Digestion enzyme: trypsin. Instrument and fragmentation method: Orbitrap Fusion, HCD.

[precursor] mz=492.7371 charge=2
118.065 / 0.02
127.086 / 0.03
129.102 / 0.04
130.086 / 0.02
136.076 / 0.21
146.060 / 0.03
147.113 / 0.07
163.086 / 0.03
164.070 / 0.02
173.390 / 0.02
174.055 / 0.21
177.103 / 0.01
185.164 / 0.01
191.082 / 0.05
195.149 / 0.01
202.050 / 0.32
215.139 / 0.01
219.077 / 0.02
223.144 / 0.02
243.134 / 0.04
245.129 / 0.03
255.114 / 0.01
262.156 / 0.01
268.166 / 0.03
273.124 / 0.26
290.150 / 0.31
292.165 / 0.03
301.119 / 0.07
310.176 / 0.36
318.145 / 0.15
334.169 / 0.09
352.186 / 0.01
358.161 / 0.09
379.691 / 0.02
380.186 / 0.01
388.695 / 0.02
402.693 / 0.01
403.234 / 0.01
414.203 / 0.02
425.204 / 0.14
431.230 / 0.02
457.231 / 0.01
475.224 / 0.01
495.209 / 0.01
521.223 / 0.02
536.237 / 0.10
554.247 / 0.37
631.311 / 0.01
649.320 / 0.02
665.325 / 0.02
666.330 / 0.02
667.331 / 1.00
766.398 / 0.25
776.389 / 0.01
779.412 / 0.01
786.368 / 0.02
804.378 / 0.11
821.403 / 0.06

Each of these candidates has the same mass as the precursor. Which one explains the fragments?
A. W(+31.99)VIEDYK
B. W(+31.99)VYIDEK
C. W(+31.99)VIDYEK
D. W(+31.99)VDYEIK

The answer is A. In terms of matched b and y ions, the counts are 9 for A, 5 for B, 7 for C and 5 for D.

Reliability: 0.90
Explained peaks:
mz,ion
129.102,y1-H2O
130.086,y1-NH3
136.076,Y immonium
147.113,y1
191.082,a1
215.139,internal IE-CO
243.134,internal IE
290.150,a2
292.165,y2-H2O
310.176,y2
318.145,b2
334.169,y5^2+
358.161,internal IED
403.234,a3
425.204,y3
431.230,b3
457.231,internal VIED
521.223,internal IEDY
536.237,y4-H2O
554.247,y4
649.320,y5-H2O
667.331,y5
766.398,y6